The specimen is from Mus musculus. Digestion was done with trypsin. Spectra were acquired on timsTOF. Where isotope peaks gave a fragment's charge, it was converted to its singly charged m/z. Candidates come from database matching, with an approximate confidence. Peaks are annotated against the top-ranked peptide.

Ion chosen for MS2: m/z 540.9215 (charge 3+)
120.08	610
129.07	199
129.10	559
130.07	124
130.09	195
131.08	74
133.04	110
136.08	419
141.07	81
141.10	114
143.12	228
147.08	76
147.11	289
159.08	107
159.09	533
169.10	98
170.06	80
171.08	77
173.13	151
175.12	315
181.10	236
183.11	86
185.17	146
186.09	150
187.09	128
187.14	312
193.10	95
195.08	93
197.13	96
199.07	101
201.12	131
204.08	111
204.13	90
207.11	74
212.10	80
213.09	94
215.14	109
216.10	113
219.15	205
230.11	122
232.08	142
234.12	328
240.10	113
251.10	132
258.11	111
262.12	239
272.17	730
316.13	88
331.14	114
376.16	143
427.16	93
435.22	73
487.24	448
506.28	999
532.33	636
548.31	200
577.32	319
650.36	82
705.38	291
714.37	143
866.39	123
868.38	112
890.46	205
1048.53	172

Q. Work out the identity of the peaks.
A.
159.09  immonium W
175.12  y_1
216.10  SAG internal
230.11  a_2
240.10  b_2-H2O
258.11  b_2
272.17  y_2
427.16  b_3-NH3
506.28  y_4
577.32  y_5
705.38  y_6
890.46  y_8
1048.53  y_10

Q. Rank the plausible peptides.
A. QEWESAGQQAPHPR
Confidence: firm

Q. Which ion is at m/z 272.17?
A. The ion y_2 gives the peak at m/z 272.17; it corresponds to the last 2 residues (PR), charge 1+.

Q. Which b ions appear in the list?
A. b2.